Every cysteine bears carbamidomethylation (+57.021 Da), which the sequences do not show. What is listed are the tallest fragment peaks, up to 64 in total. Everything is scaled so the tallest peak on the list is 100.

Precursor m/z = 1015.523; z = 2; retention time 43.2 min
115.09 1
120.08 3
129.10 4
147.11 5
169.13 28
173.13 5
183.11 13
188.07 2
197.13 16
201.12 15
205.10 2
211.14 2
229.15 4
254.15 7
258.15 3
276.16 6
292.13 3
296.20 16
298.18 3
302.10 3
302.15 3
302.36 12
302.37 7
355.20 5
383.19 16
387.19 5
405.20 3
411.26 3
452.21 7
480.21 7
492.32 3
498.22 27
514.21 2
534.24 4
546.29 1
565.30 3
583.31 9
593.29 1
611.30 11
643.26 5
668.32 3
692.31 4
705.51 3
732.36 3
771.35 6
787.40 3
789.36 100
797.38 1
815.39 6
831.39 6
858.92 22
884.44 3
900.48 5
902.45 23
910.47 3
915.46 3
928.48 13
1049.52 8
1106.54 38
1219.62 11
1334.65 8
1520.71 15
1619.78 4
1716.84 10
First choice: VTIPVGEDIGFLPGTEEEK
Estimated probability: 99%
Lower-ranked matches: n/a
Mods: none
Intensity explained: 80%
Bonds covered: 15 of 18
Observed mass: 2029.031 Da
Stretches of unproven order: V1-T2, G6-E7, G14-T15
Interpreted peaks:
120.08  immonium F
129.10  y1-H2O
147.11  y1
169.13  int PV-CO
173.13  a2
183.11  b2-H2O
197.13  int PV
201.12  b2
205.10  int GF
211.14  int IP
254.15  int PVG
258.15  y2-H2O
276.16  y2
296.20  b3-H2O
302.10  int GED
383.19  int PVGE
387.19  y3-H2O
405.20  y3
411.26  b4
492.32  b5-H2O
498.22  int PVGED
514.21  int PGTEE
534.24  y4
611.30  int PVGEDI
643.26  int PGTEEE
692.31  y6
771.35  y7-H2O
789.36  y7
858.92  y16^2
884.44  y8-H2O
902.45  y8
915.46  y17^2
1049.52  y9
1106.54  y10
1219.62  y11
1334.65  y12
1520.71  y14
1619.78  y15
1716.84  y16

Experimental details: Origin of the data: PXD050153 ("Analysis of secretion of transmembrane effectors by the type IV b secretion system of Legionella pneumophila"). Species sampled: Legionella pneumophila. The proteins underwent trypsin digestion. Instrument: Q Exactive (fragmentation by HCD).